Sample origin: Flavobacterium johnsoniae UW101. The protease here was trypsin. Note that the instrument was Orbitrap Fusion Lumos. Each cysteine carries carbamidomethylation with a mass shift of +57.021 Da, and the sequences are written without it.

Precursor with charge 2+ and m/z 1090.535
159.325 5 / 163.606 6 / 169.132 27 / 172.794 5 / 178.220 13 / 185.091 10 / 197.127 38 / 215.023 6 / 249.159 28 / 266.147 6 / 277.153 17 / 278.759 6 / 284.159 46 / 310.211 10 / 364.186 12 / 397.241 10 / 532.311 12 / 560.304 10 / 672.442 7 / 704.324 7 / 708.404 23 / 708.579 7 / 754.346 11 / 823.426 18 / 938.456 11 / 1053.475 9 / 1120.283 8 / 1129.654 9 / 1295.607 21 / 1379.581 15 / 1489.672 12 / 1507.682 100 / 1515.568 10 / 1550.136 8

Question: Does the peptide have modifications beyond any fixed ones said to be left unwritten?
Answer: None to report.

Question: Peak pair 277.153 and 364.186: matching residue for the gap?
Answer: For a gap of 87.033, the match is serine (S), with residue mass 87.032.

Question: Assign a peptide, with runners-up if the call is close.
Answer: YISPVIPDEIDDDREYIK
Assignment confidence: 0.99

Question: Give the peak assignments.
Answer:
  169.132 internal-PV-28
  185.091 internal-SP
  197.127 internal-PV
  249.159 a2
  266.147 internal-SPV-18
  277.153 b2
  284.159 internal-SPV
  310.211 internal-PVI
  364.186 b3
  397.241 internal-ISPV
  532.311 a5
  560.304 b5
  708.404 y5
  754.346 y12^2+
  823.426 y6
  938.456 y7
  1053.475 y8
  1295.607 y10
  1489.672 y12-18
  1507.682 y12

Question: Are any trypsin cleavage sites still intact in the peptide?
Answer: Count: 1. Location: after R14.